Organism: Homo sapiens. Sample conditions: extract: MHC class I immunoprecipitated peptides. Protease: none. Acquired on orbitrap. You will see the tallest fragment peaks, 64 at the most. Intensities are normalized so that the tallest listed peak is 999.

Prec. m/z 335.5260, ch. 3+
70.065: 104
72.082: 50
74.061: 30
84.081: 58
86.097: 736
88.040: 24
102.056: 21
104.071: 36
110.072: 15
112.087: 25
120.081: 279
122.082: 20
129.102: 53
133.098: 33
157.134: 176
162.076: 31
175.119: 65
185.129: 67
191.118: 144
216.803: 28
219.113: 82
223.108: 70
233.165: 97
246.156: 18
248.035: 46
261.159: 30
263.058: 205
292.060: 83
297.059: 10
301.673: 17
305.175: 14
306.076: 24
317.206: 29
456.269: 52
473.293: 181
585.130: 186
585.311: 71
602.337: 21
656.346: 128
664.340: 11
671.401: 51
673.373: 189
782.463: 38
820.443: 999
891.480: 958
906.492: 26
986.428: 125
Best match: LAFAEARAR
How sure: very strong
Modified residues: none; Molecular formula: C44H73N15O12; Precursor error: -0.1 ppm; Intensity explained: 72%; Cleavages seen: 7 of 8; Source protein: Probable N-acetyltransferase 14 (NAT14, Q8WUY8); Residues: 144-152
What each peak is: y1 = 175.119, y2 = 246.156, y4 = 473.293, y5 = 602.337, y5^2 = 301.673, y6 = 673.373, y7 = 820.443, y8 = 891.480, b2 = 185.129, y4-17 = 456.269, y6-17 = 656.346, a2 = 157.134, int. AF-28 = 191.118, int. AF = 219.113, Imm-L/I = 86.097, Imm-E = 102.056, Imm-R-17 = 112.087, Imm-F = 120.081